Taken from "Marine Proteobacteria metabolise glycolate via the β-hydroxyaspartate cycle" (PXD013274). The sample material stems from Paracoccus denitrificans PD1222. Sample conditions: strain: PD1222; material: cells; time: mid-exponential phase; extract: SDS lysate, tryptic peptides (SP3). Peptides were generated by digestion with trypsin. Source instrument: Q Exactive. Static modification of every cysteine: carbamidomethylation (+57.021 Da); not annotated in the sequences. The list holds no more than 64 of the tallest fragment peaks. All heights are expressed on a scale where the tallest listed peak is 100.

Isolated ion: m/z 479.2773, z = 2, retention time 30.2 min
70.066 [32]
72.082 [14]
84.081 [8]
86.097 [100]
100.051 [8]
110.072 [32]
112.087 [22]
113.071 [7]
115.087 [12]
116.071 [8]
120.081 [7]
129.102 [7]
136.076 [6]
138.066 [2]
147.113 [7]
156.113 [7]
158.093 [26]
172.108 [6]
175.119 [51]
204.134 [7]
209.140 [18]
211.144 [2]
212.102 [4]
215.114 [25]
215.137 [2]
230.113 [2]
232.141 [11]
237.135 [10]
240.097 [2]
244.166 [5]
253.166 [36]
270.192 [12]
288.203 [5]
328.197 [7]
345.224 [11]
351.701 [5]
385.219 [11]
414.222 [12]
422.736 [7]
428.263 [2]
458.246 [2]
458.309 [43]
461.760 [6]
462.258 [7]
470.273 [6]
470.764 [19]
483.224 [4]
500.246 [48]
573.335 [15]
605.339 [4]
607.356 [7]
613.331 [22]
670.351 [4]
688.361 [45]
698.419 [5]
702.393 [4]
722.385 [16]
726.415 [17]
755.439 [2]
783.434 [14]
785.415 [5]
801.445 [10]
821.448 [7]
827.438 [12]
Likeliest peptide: LRDDILGR
P(correct): 99%
Formula: C40H72N14O13 | Precursor error: -0.3 ppm | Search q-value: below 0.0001 | Protein match: SufBD protein (Pden_3967, A1B939) | Taxon: Paracoccus denitrificans
Matched peaks: y1 (175.119) | y2 (232.141) | y3 (345.224) | y4 (458.309) | y5 (573.335) | y6 (688.361) | y7^2 (422.736) | b2 (270.192) | b3 (385.219) | b4 (500.246) | b5 (613.331) | b6 (726.415) | b7 (783.434) | y1-17 (158.093) | y2-17 (215.114) | y3-17 (328.197) | y6-18 (670.351) | y7-17 (827.438) | y7-17^2 (414.222) | b2-17 (253.166) | b4-17 (483.224) | a6 (698.419) | a7 (755.439) | precursor-18^2 (470.273) | precursor-17^2 (470.764) | L/I immonium (86.097) | R-17 immonium (112.087)